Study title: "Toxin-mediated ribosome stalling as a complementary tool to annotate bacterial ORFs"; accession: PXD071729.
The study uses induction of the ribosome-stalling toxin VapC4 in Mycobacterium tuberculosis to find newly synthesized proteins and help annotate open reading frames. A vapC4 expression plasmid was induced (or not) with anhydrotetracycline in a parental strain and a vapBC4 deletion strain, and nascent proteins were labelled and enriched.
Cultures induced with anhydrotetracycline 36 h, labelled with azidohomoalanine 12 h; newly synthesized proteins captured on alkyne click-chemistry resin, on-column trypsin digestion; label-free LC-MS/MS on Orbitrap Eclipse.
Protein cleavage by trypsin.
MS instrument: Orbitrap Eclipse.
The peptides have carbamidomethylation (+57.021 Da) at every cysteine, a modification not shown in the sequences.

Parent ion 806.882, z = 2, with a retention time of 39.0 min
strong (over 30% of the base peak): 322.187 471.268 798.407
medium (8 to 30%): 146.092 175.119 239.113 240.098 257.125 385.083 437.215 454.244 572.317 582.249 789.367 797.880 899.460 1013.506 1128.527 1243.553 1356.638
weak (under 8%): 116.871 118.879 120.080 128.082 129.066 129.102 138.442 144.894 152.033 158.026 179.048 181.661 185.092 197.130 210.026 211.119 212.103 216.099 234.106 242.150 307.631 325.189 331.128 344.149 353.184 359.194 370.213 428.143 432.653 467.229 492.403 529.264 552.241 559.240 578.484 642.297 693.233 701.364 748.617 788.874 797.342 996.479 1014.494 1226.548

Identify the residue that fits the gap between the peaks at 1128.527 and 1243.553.
Between the peaks lies a gap of 115.026, matching aspartate (D), for which the residue mass is 115.027.

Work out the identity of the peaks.
175.119 [y1] | 216.099 [NT internal] | 239.113 [b2-18] | 240.098 [b2-17] | 242.150 [QL internal] | 257.125 [b2] | 331.128 [DNT internal] | 353.184 [b3-17] | 370.213 [b3] | 454.244 [y4-17] | 467.229 [b4-18] | 471.268 [y4] | 572.317 [y5] | 582.249 [b5-18] | 701.364 [y6] | 797.342 [b7-18] | 797.880 [precursor-18^2] | 798.407 [y7] | 899.460 [y8] | 996.479 [y9-17] | 1013.506 [y9] | 1128.527 [y10] | 1226.548 [y11-17] | 1243.553 [y11] | 1356.638 [y12]

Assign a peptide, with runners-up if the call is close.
{"QQLDDNTPETPAQR": 0.99}

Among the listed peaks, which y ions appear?
y1, y4, y5, y6, y7, y8, y9, y10, y11 and y12.

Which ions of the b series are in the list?
b2 and b3.